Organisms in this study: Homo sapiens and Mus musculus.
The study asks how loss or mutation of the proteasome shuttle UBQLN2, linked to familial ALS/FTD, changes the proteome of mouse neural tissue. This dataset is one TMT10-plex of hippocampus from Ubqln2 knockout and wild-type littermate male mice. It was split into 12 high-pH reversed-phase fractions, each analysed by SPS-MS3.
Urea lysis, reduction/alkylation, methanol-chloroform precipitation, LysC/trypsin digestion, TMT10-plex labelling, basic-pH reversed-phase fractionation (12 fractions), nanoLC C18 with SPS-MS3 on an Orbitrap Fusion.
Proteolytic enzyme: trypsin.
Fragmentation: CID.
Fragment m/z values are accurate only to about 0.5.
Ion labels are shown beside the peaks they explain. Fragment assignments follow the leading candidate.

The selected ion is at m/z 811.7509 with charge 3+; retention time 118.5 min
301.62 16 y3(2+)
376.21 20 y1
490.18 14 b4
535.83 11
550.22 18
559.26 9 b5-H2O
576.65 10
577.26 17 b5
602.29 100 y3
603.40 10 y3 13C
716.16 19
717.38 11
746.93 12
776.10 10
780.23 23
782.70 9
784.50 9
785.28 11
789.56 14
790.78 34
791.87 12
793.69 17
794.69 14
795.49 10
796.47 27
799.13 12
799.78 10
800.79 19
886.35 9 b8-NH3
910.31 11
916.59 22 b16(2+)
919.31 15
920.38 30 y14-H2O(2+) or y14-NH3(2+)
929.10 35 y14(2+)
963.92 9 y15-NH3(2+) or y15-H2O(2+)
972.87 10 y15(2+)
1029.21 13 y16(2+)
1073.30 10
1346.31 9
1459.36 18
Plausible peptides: {"TQFLSPTQNESLLEENPEK[TMT6plex]": 0.90}
Elemental formula: C103[13C]4H170N25[15N]O38
Monoisotopic mass: 2432.2274 Da
Bonds covered: 5 of 18
Taxon: Mus musculus
Precursor neutral mass: 2432.231 Da
Residues the ladder does not order: T1-F3, P6-N16, P17-E18